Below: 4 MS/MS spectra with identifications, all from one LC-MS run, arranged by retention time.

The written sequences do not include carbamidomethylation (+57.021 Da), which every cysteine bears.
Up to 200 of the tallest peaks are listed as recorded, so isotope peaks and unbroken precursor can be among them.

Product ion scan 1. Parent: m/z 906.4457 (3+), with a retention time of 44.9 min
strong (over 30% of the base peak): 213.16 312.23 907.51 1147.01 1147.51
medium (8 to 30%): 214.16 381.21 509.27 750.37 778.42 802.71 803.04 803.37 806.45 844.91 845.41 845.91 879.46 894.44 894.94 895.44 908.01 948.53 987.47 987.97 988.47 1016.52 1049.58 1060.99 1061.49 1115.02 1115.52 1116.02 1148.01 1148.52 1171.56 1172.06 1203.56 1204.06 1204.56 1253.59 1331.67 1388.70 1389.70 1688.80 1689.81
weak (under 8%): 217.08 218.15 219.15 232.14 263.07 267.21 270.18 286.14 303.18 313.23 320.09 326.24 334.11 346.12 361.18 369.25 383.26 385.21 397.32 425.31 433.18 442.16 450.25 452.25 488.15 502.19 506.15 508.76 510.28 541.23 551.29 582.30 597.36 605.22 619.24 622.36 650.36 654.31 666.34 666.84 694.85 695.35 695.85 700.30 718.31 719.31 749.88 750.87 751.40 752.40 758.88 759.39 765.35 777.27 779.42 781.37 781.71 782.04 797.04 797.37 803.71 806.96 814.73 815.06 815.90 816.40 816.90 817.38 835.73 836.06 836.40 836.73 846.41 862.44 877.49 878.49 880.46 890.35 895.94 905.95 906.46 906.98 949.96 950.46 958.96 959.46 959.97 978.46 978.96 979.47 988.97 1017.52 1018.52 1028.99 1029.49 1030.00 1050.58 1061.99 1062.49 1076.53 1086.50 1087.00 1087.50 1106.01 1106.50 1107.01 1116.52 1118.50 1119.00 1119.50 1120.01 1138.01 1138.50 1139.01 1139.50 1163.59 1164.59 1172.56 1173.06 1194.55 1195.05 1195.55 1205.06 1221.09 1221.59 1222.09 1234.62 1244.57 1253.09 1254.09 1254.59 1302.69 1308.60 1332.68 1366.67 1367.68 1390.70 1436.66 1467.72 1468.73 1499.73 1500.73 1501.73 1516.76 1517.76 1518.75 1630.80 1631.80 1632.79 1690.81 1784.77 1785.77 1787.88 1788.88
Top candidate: VLVLGDM(+15.99)GEVGDQGPAFHQEIGAYAK, 0.99
Monoisotopic mass: 2716.3167 Da
Explained intensity: 80%
Protein's organism: Cupriavidus necator
Identified fragments: b2 213.16; b2 13C 214.16; y2 218.15; internal DM(+15.99) 263.07; internal VLG 270.18; internal LGD 286.14; b3 312.23; b3 13C 313.23; internal GDM(+15.99) 320.09; internal LVL 326.24; internal M(+15.99)GE 334.11; y3 381.21; internal LVLG 383.26; internal VLGD 385.21; a4 397.32; b4 425.31; internal LGDM(+15.99) 433.18; y4 452.25; y9++ 508.76; y5 509.27; y5 13C 510.28; y10++ 582.30; b6 597.36; y6 622.36; y12++ 666.34; y12++ 13C 666.84; y13++ 694.85; y13++ 13C 695.35; y13++ 13C2 695.85; y14-H2O++ 749.88; y14-NH3++ 750.37; y14-NH3++ 13C 750.87; y7 751.40; y7 13C 752.40; y14++ 758.88; y14++ 13C 759.39; y23+++ 802.71; y23+++ 13C 803.04; y23+++ 13C2 803.37; y23+++ 13C3 803.71; y15++ 816.40; y15++ 13C 816.90; y24+++ 835.73; y24+++ 13C 836.06; y24+++ 13C2 836.40; y24+++ 13C3 836.73; y16++ 844.91; y16++ 13C 845.41; y16++ 13C2 845.91; y16++ 13C3 846.41; y8-NH3 862.44; y8 879.46; y8 13C 880.46; y17++ 894.44; y17++ 13C 894.94; y17++ 13C2 895.44; y17++ 13C3 895.94; y18-H2O++ 949.96; y18-H2O++ 13C 950.46; y18++ 958.96; y18++ 13C 959.46; y18++ 13C2 959.97; y19-H2O++ 978.46; y19-H2O++ 13C 978.96; y19-H2O++ 13C2 979.47; y19++ 987.47; y19++ 13C 987.97; y19++ 13C2 988.47; y19++ 13C3 988.97; y9 1016.52; y9 13C 1017.52; y9 13C2 1018.52; y20-CH4SO++ 1028.99; y20-CH4SO++ 13C 1029.49; y20-CH4SO++ 13C2 1030.00; y20++ 1060.99; y20++ 13C 1061.49; y20++ 13C2 1061.99; y20++ 13C3 1062.49; y21-CH4SO++ 1086.50; y21-CH4SO++ 13C 1087.00; y21-CH4SO++ 13C2 1087.50; y22-CH4SO++ 1115.02; y22-CH4SO++ 13C 1115.52; y22-CH4SO++ 13C2 1116.02; y22-CH4SO++ 13C3 1116.52; y21++ 1118.50; y21++ 13C 1119.00; y21++ 13C2 1119.50; y22-H2O++ 1138.01; y22-NH3++ 1138.50; y22-NH3++ 13C 1139.01; y22-NH3++ 13C2 1139.50; y22++ 1147.01; y22++ 13C 1147.51; y22++ 13C2 1148.01; y22++ 13C3 1148.52; y10 1163.59; y10 13C 1164.59; y23-CH4SO++ 1171.56; y23-CH4SO++ 13C 1172.06; y23-CH4SO++ 13C2 1172.56; y23-CH4SO++ 13C3 1173.06; y23-H2O++ 1194.55; y23-H2O++ 13C 1195.05; y23-H2O++ 13C2 1195.55; y23++ 1203.56; y23++ 13C 1204.06; y23++ 13C2 1204.56; y23++ 13C3 1205.06; y24-CH4SO++ 1221.09; y24-CH4SO++ 13C 1221.59; y24-CH4SO++ 13C2 1222.09; y11 1234.62; y24-NH3++ 1244.57; y24++ 1253.09; y24++ 13C 1253.59; y24++ 13C2 1254.09; y24++ 13C3 1254.59; y12 1331.67; y12 13C 1332.68; y13 1388.70; y13 13C 1389.70; y13 13C2 1390.70; y14-NH3 1499.73; y14-NH3 13C 1500.73; y14-NH3 13C2 1501.73; y14 1516.76; y14 13C 1517.76; y14 13C2 1518.75; y16 1688.80; y16 13C 1689.81; y16 13C2 1690.81; y17 1787.88; y17 13C 1788.88

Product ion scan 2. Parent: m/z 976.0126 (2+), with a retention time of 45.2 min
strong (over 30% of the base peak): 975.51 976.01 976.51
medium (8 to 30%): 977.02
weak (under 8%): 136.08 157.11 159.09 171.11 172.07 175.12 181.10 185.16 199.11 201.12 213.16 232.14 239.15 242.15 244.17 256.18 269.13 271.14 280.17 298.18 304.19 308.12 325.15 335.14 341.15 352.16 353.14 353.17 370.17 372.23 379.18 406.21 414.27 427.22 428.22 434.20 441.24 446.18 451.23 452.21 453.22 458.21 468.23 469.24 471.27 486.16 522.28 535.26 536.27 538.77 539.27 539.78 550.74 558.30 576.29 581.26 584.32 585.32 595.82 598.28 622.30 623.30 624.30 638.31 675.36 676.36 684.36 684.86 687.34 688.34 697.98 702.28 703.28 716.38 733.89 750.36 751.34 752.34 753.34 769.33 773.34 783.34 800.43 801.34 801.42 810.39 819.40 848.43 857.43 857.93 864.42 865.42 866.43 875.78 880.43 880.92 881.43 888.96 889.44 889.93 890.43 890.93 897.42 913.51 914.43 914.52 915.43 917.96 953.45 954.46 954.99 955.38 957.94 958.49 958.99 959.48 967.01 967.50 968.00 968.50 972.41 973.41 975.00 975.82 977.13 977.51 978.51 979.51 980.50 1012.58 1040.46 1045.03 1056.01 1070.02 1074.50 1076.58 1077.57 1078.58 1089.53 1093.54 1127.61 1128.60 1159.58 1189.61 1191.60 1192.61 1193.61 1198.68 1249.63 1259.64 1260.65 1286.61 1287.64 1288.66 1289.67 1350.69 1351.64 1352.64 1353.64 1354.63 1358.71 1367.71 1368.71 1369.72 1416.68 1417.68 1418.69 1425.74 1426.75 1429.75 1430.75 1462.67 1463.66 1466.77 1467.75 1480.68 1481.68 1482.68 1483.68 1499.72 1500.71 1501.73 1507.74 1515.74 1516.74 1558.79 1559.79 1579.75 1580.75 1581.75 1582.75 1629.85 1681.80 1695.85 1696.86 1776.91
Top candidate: VRHEAVGLNYIDVYFR, 0.90
Monoisotopic mass: 1950.0112 Da
Explained intensity: 55%
Protein's organism: Cupriavidus necator
Identified fragments: imm(Y) 136.08; y1-H2O 157.11; y1 175.12; b2-NH3 239.15; b2 256.18; y3-NH3 468.23; b4 522.28; b5-NH3 576.29; y4 584.32; y4 13C 585.32; b6-NH3 675.36; b12++ 684.36; b13++ 733.89; y14++ 848.43; b15++ 888.96; y15-NH3++ 917.96; p-H2O++ 967.01; p-NH3++ 967.50; p-NH3++ 13C 968.00; p-NH3++ 13C2 968.50; p++ 976.01; p++ 13C 976.51; p++ 13C2 977.02; p++ 13C3 977.51; y8 1089.53; y10 1259.64; b12-NH3 1350.69; y11 1358.71; b12 1367.71; b12 13C 1368.71; b12 13C2 1369.72; y12 1429.75; y12 13C 1430.75; b13 1466.77; y13 1558.79; y13 13C 1559.79; b14 1629.85; y14 1695.85; y14 13C 1696.86; b15 1776.91
Apparently also in the isolation window: MRHYEIVFIVHPDQSEQVPAMIER (3+), giving y6 716.38; y10 1159.58; y11 1287.64; b11 1425.74; y13 1499.72

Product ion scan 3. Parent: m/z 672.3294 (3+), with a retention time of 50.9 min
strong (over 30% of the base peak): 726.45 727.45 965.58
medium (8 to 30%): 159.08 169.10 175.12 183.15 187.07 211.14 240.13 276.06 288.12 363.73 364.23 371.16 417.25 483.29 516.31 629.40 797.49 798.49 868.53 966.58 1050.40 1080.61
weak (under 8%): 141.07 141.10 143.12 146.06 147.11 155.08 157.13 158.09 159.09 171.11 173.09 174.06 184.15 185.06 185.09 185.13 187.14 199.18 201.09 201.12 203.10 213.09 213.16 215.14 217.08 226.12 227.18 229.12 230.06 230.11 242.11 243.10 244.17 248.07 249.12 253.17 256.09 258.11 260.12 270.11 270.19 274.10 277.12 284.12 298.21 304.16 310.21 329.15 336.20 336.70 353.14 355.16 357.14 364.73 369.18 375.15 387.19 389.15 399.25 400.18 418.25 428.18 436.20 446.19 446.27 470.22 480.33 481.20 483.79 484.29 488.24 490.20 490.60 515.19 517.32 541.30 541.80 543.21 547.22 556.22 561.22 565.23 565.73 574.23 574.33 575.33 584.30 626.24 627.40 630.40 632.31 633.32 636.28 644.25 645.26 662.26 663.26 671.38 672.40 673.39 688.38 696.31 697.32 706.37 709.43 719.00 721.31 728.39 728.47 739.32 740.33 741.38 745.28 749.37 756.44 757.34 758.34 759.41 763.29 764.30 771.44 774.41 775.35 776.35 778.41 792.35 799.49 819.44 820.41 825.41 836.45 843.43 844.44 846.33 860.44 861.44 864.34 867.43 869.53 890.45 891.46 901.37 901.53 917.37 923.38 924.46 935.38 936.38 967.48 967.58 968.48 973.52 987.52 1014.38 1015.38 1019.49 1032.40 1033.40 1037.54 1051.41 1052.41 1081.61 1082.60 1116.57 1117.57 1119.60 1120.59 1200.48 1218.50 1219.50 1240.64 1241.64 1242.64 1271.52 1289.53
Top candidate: DATTGDTLCDPAAPIVLER, 0.99
Monoisotopic mass: 2013.9677 Da
Explained intensity: 72%
Protein's organism: Cupriavidus necator
Identified fragments: internal PA-CO 141.10; internal AT-H2O 155.08; y1-NH3 158.09; a2 159.08; internal PA 169.10; internal AT 173.09; y1 175.12; internal PI-CO 183.15; internal PI-CO 13C 184.15; internal DP-CO 185.09; b2 187.07; internal TL-CO 187.14; internal TT 203.10; internal PI 211.14; internal DP 213.09; internal IV 213.16; internal TL 215.14; internal DT 217.08; internal PAA 240.13; internal CD-CO 248.07; internal TGD-H2O 256.09; a3 260.12; b3-H2O 270.11; internal TGD 274.10; internal CD 276.06; internal DPA 284.12; b3 288.12; y2 304.16; internal PIV 310.21; internal DPAA 355.16; y6++ 363.73; y6++ 13C 364.23; y6++ 13C2 364.73; b4-H2O 371.16; internal TTGD 375.15; internal GDTL 387.19; internal LCD 389.15; y7++ 399.25; y3 417.25; y3 13C 418.25; b5-H2O 428.18; b5 446.19; y9++ 483.29; y9++ 13C 483.79; y9++ 13C2 484.29; internal DTLC 490.20; y4 516.31; y4 13C 517.32; b6-H2O 543.21; b6 561.22; y5 629.40; y5 13C 630.40; b7-H2O 644.25; b7-H2O 13C 645.26; b7 662.26; b7 13C 663.26; y6-NH3 709.43; y6 726.45; y6 13C 727.45; b8-H2O 757.34; b8-H2O 13C 758.34; b8 775.35; b8 13C 776.35; y7 797.49; y7 13C 798.49; y7 13C2 799.49; y8 868.53; y8 13C 869.53; b9-H2O 917.37; b9 935.38; b9 13C 936.38; y9 965.58; y9 13C 966.58; y9 13C2 967.58; b10-H2O 1032.40; b10-H2O 13C 1033.40; b10 1050.40; b10 13C 1051.41; b10 13C2 1052.41; y10 1080.61; y10 13C 1081.61; y10 13C2 1082.60; b12-H2O 1200.48; b12 1218.50; b12 13C 1219.50; y11 1240.64; y11 13C 1241.64; y11 13C2 1242.64; b13-H2O 1271.52; b13 1289.53
Apparently also in the isolation window: SGHPGAPMGMAEMAEVVWR (3+), giving b5 436.20; y5 688.38; b9 792.35; y7 890.45; b10 923.38; y8 1019.49

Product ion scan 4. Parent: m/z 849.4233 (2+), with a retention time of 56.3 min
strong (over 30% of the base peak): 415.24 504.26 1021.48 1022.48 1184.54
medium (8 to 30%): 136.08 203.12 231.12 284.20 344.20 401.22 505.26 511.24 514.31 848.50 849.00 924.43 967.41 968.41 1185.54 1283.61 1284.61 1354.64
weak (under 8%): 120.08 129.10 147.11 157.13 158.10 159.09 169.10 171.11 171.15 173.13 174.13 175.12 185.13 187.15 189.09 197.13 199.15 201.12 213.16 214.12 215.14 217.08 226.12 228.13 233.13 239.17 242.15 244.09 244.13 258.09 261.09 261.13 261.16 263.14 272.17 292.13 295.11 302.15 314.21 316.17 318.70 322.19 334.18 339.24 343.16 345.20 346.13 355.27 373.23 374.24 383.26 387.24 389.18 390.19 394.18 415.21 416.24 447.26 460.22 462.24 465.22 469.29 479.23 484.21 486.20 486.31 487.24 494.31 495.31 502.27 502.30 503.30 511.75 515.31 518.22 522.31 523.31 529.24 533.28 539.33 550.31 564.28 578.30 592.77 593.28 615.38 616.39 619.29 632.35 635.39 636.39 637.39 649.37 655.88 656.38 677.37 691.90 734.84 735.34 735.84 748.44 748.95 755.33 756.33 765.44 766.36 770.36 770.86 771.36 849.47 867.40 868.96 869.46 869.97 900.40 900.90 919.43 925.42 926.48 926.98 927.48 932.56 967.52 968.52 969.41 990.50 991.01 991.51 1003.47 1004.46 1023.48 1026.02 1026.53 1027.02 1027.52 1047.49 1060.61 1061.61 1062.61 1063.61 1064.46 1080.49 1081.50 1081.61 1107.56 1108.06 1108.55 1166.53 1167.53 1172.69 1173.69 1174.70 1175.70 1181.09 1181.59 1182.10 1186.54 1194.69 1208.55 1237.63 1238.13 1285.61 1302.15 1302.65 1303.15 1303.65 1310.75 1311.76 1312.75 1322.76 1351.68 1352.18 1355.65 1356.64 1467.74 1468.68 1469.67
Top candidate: MVIAVYPGTFDPMTR, 0.99
Monoisotopic mass: 1696.8317 Da
Explained intensity: 59%
Protein's organism: Cupriavidus necator
Identified fragments: imm(F) 120.08; imm(Y) 136.08; internal IA-CO 157.13; internal AV 171.11; y1 175.12; internal IA 185.13; a2 203.12; internal VI 213.16; b2 231.12; internal YP-CO 233.13; internal YP 261.13; internal VY 263.14; internal VIA 284.20; internal AVY 334.18; b3 344.20; b3 13C 345.20; internal VIAV 383.26; a4 387.24; b4 415.24; b4 13C 416.24; internal IAVY 447.26; a5 486.31; y4-NH3 487.24; y4 504.26; y4 13C 505.26; y9++ 511.24; y9++ 13C 511.75; b5 514.31; b5 13C 515.31; internal PGTFD 518.22; y10++ 592.77; y10++ 13C 593.28; y5 619.29; a6 649.37; b6 677.37; y6 766.36; y7 867.40; y8 924.43; y8 13C 925.42; y9-H2O 1003.47; y9-NH3 1004.46; y9 1021.48; y9 13C 1022.48; y9 13C2 1023.48; y10-H2O 1166.53; y10-H2O 13C 1167.53; y10 1184.54; y10 13C 1185.54; y10 13C2 1186.54; y11 1283.61; y11 13C 1284.61; y11 13C2 1285.61; y12 1354.64; y12 13C 1355.65; y13 1467.74

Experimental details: organism=Cupriavidus necator H16. Bead-beating lysis in urea/TEAB, DTT reduction, chloroacetamide alkylation, Lys-C and trypsin digestion, SPE cleanup; nanoLC C18 (50 cm) 90 min gradient on Q Exactive HF, data-dependent top-8 acquisition, label-free. The enzyme used for digestion was trypsin. The spectra come from Q Exactive HF, and fragmentation was by HCD.